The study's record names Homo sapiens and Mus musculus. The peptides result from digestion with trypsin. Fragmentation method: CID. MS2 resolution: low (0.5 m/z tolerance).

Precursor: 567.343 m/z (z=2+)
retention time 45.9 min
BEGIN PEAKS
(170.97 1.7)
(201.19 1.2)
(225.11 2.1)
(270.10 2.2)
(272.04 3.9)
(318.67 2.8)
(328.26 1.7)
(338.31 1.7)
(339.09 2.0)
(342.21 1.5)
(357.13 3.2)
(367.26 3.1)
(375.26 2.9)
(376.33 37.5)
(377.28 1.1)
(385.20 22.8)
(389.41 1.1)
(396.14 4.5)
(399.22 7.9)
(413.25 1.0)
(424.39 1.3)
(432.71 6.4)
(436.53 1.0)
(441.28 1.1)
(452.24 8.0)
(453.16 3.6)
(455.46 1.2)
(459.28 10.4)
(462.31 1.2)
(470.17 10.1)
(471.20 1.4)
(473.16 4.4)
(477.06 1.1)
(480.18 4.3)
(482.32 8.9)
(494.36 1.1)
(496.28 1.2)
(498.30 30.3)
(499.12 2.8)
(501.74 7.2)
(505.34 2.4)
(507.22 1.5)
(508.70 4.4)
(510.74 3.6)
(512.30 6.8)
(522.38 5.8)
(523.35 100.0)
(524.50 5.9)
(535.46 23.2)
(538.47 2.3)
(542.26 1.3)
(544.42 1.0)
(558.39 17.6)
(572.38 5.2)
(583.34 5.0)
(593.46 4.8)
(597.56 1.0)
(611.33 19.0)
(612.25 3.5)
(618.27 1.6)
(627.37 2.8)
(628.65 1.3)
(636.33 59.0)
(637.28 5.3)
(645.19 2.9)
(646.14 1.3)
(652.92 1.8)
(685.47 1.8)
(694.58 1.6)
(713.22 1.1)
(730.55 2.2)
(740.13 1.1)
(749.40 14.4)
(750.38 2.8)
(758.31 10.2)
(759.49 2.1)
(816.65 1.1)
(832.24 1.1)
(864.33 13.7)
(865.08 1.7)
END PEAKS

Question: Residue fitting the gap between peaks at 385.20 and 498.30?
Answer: The peaks are 113.10 apart, matching leucine or isoleucine (L/I) with residue mass 113.08.

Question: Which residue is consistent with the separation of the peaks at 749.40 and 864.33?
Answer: The gap equals 114.93 and corresponds to aspartate (D), which has a residue mass of 115.03.

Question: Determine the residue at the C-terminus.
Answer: K = lysine.

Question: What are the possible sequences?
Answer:
1. IGVDLIM[Oxidation]K[TMT6plex]: very high, 99%

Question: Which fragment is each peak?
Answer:
| m/z | ion |
|---|---|
| 270.10 | b3 |
| 357.13 | a4 |
| 367.26 | b4-H2O |
| 375.26 | y4++ |
| 376.33 | y1 |
| 377.28 | y1 M+1 |
| 385.20 | b4 |
| 470.17 | a5 |
| 480.18 | b5-H2O |
| 482.32 | y6++ |
| 498.30 | b5 |
| 499.12 | b5 M+1 |
| 505.34 | y2-H2O |
| 523.35 | y2 |
| 524.50 | y2 M+1 |
| 558.39 | precursor-H2O++ |
| 583.34 | a6 |
| 593.46 | b6-H2O |
| 611.33 | b6 |
| 612.25 | b6 M+1 |
| 636.33 | y3 |
| 637.28 | y3 M+1 |
| 749.40 | y4 |
| 750.38 | y4 M+1 |
| 758.31 | b7 |
| 759.49 | b7 M+1 |
| 864.33 | y5 |

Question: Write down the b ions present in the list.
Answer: b3, b4, b5, b6 and b7.

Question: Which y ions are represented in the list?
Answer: y1, y2, y3, y4, y5 and y6.

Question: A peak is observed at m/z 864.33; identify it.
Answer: The peak at m/z 864.33 comes from y5, that is, the last 5 residues (DLIMK), charge 1+.

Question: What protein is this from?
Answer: Eukaryotic translation initiation factor 3 subunit F (EIF3F, O00303, Homo sapiens), residues 247 to 254 (shared; other genes: 1).